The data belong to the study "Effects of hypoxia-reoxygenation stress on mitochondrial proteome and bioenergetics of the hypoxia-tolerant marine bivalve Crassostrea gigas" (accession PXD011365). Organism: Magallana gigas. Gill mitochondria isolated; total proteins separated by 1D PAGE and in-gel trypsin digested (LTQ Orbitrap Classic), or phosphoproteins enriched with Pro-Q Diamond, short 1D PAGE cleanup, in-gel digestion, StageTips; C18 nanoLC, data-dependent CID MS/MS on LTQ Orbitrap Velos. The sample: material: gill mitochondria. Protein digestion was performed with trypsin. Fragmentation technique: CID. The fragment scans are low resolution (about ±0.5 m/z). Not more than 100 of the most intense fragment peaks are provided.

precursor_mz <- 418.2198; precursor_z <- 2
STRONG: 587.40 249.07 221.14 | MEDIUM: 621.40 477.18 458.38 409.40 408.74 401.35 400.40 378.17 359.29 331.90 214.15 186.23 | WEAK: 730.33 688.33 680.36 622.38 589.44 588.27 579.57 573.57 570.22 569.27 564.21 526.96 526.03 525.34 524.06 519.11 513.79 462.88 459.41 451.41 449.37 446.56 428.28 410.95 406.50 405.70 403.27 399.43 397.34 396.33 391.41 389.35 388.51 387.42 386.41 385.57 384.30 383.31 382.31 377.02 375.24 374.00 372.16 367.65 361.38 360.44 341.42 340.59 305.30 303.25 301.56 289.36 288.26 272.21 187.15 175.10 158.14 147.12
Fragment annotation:
ion	m/z
y1 +R	175.10
y2 +P	272.21
y3 +S	359.29
y4 +V	458.38
y5 +E	587.40
b2 +TF	249.07
b3 +E	378.17
b4 +V	477.18
a2	221.14
p-18(2+)	409.40
y3 13C	360.44
y4 13C	459.41
y5 13C	588.27
Candidate peptides:
1. TFEVSPR (prob. 0.99)
PTMs: none; Calculated monoisotopic mass: 834.4236 Da; Precursor error: +1.8 ppm; Matched intensity: 59%; Bond coverage: 5 of 6